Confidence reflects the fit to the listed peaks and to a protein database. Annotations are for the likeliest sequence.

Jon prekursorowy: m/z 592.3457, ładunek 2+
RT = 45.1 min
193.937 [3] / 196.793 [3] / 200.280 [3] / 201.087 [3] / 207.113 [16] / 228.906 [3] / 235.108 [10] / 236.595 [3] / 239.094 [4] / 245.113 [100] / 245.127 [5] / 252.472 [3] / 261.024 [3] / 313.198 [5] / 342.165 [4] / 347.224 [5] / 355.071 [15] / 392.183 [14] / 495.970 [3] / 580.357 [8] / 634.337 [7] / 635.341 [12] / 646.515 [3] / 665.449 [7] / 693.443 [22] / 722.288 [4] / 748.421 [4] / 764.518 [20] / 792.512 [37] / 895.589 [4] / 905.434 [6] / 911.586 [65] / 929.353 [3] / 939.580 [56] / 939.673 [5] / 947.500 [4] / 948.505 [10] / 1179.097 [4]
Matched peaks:
y2+ 245.113
internal-FP 245.127
b3+ 313.198
b7++ 347.224
y3+ 392.183
b6+ 580.357
a7+ 665.449
b7+ 693.443
a8+ 764.518
b8+ 792.512
a9+ 911.586
b9+ 939.580
Putative peptide: GVRPVAIVFPE (99%)
PTMs: none
Formula: C56H90N14O14
Precursor mass error: +0.6 ppm
Cleavages seen: 5 of 10
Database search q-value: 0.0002
Source protein: Para-aminobenzoate synthetase, putative (CT1712, Q8KBS1)

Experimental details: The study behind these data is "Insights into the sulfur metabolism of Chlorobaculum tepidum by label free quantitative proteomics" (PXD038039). The sample analysed here came from Chlorobaculum tepidum TLS. Sample conditions: material: extracellular sulfur globules; time: 20 hours post incubation. Digestion: trypsin. Acquired with HCD fragmentation.